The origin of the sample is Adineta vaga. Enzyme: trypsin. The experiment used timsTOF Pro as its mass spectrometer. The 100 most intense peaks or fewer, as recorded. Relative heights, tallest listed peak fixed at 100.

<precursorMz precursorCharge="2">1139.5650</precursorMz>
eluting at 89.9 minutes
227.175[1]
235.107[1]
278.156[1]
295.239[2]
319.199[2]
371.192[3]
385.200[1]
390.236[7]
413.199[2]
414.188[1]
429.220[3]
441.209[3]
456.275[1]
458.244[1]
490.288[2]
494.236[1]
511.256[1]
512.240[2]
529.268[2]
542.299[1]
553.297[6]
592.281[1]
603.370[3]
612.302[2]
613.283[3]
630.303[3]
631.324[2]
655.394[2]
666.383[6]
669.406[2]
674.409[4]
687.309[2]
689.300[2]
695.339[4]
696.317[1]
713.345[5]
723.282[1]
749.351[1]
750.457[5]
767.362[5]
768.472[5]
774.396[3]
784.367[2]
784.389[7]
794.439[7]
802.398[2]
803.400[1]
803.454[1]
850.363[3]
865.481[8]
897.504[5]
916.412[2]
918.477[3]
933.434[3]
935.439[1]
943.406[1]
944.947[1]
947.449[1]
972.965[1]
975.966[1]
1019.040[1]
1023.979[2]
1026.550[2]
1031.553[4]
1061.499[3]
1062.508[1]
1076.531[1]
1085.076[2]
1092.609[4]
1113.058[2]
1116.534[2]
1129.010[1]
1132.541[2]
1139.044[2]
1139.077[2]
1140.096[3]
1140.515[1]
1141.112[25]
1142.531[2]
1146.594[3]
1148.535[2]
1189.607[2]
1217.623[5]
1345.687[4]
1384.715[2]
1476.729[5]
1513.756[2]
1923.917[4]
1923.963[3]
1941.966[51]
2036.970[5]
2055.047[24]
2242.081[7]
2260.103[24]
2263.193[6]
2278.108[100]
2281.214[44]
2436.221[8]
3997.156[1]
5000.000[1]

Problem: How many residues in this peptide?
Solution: 21 residues long.

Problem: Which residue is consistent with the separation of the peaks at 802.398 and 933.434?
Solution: Spacing 131.036 -> methionine (M), residue mass 131.040.

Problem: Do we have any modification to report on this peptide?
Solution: None.

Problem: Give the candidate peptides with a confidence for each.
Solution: QLESATTAMQADLDEALTELK [secure]

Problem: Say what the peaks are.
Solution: 2278.108 [parent]; 784.389 [b8-H2O]; 1217.623 [y11]; 2036.970 [y19]; 1476.729 [y13]; 713.345 [b7-H2O]; 1345.687 [y12]; 1031.553 [y9]; 674.409 [y6]; 603.370 [y5]; 1061.499 [b10]; 774.396 [y14²⁺]; 1146.594 [y10]; 933.434 [b9]; 630.303 [b6]; 918.477 [y8]; 613.283 [b6-NH3]; 371.192 [b3]; 916.412 [b9-NH3]; 512.240 [b5-NH3]; 1132.541 [b11]; 490.288 [y4]; 612.302 [b6-H2O]; 802.398 [b8]; 529.268 [b5]; 803.400 [b8 M+1]; 511.256 [b5-H2O]; 1062.508 [b10 M+1]; 803.454 [y7]

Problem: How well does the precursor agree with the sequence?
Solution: The deviation from the calculated m/z of 1139.5596 is +4.8 ppm.